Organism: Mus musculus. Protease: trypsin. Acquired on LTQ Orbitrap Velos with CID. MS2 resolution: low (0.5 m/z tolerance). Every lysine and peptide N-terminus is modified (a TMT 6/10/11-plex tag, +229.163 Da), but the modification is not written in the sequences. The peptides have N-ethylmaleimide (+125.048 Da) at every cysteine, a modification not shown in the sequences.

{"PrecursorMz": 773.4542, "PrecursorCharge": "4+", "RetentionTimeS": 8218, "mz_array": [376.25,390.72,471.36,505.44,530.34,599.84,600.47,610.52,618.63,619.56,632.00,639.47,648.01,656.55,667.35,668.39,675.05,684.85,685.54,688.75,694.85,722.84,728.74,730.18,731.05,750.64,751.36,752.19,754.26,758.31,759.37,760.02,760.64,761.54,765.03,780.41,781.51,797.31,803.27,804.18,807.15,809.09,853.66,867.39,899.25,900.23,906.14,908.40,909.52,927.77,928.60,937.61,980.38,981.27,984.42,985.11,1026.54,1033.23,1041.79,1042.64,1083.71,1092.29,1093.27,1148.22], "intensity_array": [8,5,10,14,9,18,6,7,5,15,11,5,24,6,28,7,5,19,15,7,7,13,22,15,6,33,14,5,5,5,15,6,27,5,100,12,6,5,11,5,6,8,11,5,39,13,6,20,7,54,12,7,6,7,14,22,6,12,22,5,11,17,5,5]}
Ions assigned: 376.25: y1, 750.64: y12^2, 807.15: y13^2, 899.25: y15^2, 927.77: y16^2, 984.42: y17^2, 1041.79: y18^2, 1092.29: y19^2, 728.74: y19^3, 809.09: y21^3, 471.36: b2, 667.35: b4, 780.41: b5, 908.40: b6, 599.84: y15^3 or y9^2, 668.39: b4+i, 781.51: b5+i, 909.52: b6+i
Likeliest peptide: QIPVLQTNNGPSLMGLSTIATHLVK
Assignment confidence: very strong
Mods: only the fixed ones
Chemical formula: C132[13C]8H238N34[15N]2O39S
Bond coverage: 11 of 24
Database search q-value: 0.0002
Organism: Mus musculus
Observed mass: 3089.788 Da